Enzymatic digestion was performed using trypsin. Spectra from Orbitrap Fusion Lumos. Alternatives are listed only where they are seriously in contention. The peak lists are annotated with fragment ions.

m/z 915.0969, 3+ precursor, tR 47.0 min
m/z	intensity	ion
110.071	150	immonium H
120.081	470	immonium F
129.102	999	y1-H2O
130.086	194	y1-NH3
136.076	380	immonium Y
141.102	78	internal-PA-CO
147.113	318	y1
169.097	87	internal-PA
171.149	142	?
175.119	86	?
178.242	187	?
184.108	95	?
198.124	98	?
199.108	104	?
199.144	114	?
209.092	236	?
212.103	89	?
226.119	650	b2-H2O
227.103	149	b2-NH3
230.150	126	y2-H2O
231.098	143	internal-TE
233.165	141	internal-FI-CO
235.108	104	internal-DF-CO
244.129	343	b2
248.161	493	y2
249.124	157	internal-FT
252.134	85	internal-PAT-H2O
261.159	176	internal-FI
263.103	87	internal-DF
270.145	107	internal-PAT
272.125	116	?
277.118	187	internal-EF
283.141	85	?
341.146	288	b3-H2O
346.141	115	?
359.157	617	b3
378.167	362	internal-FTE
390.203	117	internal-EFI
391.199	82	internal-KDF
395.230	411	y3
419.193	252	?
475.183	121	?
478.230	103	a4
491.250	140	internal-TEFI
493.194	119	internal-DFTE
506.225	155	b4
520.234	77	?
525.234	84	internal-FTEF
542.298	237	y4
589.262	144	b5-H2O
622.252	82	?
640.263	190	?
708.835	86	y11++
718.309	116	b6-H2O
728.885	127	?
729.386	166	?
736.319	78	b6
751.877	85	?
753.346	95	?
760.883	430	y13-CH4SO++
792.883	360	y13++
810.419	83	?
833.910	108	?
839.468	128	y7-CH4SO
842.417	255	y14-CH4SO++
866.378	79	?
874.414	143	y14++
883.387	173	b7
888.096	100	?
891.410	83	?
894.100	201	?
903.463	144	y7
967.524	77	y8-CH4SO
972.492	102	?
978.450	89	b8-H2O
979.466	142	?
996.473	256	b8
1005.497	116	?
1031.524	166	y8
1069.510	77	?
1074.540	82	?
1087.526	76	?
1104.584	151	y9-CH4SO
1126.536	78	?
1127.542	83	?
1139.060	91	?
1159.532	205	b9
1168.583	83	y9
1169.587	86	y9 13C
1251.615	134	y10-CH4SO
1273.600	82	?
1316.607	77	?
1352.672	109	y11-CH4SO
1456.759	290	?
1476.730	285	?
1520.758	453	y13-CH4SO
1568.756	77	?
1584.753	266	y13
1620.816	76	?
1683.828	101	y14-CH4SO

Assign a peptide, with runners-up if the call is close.
DKDFTEFIYPATM(ox)HQTM(ox)LFFTK
Probability correct: 0.99